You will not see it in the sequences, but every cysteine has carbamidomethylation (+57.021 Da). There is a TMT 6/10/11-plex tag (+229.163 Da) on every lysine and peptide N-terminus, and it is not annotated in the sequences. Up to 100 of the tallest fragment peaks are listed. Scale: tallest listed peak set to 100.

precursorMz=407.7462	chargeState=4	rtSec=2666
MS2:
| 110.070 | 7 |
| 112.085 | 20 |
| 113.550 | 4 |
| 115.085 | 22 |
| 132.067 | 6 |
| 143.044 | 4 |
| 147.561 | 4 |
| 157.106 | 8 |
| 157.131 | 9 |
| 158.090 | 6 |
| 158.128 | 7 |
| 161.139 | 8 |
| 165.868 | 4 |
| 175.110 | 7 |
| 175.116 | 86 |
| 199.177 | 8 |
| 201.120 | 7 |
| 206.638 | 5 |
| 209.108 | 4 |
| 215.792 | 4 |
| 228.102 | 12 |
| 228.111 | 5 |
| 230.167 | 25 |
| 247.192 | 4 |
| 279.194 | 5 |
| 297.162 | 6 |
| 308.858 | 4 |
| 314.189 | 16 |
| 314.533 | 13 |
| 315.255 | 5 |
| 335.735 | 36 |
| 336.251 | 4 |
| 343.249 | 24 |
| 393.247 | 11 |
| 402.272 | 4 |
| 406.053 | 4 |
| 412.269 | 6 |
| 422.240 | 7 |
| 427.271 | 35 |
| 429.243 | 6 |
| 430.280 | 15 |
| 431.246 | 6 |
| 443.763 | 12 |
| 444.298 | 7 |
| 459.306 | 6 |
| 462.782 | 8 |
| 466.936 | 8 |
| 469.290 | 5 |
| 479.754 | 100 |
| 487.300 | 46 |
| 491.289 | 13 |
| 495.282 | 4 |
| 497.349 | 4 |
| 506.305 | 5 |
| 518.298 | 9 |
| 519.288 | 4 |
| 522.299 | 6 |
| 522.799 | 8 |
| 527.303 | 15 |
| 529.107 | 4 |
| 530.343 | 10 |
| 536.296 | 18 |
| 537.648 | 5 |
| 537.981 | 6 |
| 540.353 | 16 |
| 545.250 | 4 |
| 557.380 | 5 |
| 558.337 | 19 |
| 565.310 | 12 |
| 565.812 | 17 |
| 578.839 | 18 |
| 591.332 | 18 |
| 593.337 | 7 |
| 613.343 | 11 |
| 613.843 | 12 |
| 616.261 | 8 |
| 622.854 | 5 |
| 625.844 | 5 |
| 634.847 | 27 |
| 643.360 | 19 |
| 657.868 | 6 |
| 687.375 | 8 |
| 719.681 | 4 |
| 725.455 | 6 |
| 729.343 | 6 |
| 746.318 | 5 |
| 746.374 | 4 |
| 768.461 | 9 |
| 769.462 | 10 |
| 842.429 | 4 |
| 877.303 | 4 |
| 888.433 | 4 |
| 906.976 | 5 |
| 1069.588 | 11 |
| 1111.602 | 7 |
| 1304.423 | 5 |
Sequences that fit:
  LSGAERDLLLRR (confident)
Elemental formula: C67[13C]4H127N22[15N]O20; Calculated mass: 1626.9732 Da; Mass error: -10.8 ppm; Intensity explained: 61%; Cleavages seen: 10 of 11; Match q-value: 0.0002; Stretches of unproven order: L10-R11
Peak annotations: y(1)+ (175.12), y(3)+ (444.30), y(4)+ (557.38), y(4)++ (279.19), y(5)++ (335.74), y(6)++ (393.25), y(7)+++ (314.53), y(11)++ (643.36), y(11)+++ (429.24), b(1)+ (343.25), b(2)+ (430.28), b(3)+ (487.30), b(4)+ (558.34), b(5)+ (687.38), b(6)++ (422.24), b(7)++ (479.75), b(8)++ (536.30), y(1)-H2O+ (157.11), y(1)-NH3+ (158.09), y(2)-NH3+ (314.19), y(3)-NH3+ (427.27), y(4)-NH3+ (540.35), y(6)-NH3+ (768.46), y(7)-NH3++ (462.78), y(8)-NH3++ (527.30), y(10)-NH3++ (591.33), y(11)-NH3++ (634.85), b(2)-H2O+ (412.27), b(3)-H2O+ (469.29), a(1)+ (315.26), a(3)+ (459.31), a(4)+ (530.34), immonium R-NH3 (112.09), intact tag (230.17)

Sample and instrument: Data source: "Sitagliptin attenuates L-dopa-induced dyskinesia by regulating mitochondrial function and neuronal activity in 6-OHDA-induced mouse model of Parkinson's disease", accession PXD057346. In terms of species, the sample is from Mus musculus. Conditions of this sample: run type: fraction series; material: striatum; mixed conditions: vehicle + L-dopa and sitagliptin + L-dopa; fraction: fraction 09. The digesting enzyme was trypsin. Data were collected with HCD fragmentation on Orbitrap Exploris 240.